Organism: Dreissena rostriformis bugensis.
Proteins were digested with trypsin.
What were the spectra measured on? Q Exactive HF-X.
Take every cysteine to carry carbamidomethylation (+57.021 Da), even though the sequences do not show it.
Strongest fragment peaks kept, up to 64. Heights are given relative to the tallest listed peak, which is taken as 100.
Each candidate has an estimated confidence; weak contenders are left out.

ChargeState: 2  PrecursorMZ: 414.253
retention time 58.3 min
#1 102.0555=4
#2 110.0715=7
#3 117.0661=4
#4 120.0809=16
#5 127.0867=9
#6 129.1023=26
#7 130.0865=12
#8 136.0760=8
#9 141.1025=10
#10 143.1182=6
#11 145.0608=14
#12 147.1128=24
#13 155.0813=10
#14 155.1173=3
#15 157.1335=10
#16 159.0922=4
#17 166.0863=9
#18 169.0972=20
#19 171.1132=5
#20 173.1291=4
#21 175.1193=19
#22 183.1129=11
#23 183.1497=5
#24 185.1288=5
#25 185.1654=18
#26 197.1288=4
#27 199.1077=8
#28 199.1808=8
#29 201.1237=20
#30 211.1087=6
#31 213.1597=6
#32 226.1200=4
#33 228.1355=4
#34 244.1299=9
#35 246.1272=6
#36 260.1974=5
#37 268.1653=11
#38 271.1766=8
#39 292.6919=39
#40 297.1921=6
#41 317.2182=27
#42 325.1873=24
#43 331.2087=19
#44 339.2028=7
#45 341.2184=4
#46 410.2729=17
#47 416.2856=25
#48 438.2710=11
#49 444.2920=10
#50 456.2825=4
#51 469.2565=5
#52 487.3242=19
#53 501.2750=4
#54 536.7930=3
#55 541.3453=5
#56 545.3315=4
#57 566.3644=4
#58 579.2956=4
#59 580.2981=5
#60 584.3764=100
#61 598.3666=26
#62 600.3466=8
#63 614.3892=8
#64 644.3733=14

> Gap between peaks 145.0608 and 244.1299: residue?
Observed difference: 99.0691. Matching residue: valine (V). Residue mass: 99.0684.

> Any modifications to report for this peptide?
No, none.

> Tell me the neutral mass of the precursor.
826.491 Da, which is the difference m/z − 1.00728 multiplied by 2.

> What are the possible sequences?
* SGVPAVGLK, probability 0.99

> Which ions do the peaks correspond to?
584.3764,y6+
292.6919,y6++
317.2182,y3+
129.1023,y1-H2O+
416.2856,y4+
325.1873,int(GVPA)
147.1128,y1+
487.3242,y5+
145.0608,b2+
130.0865,y1-NH3+
268.1653,int(VPA)
438.2710,int(PAVGL)
244.1299,b3+
260.1974,y2+
228.1355,int(AVG)
117.0661,a2+
226.1200,b3-H2O+
341.2184,int(AVGL)